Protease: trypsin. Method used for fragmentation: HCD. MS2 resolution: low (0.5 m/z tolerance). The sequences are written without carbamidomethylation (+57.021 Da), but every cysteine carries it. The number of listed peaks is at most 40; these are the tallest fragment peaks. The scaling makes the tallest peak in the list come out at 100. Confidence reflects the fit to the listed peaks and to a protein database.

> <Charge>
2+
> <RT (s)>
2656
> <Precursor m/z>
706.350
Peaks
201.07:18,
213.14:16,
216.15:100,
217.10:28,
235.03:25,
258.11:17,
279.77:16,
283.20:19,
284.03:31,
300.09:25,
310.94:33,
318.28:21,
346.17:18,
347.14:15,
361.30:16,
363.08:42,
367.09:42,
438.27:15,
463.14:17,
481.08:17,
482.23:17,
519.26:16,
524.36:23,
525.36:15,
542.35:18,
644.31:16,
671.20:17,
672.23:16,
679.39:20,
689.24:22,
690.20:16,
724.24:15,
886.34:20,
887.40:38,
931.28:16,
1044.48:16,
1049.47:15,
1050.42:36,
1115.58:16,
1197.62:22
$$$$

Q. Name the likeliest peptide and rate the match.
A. TNFYSQFYLTK (0.99)

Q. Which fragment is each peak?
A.
mz,ion
361.30,y3+ +LTK
524.36,y4+ +Y
671.20,y5+ +F
886.34,y7+ +SQ
1049.47,y8+ +Y
216.15,b2+ +TN
363.08,b3+ +F
346.17,b3-NH3+
724.24,b6-NH3+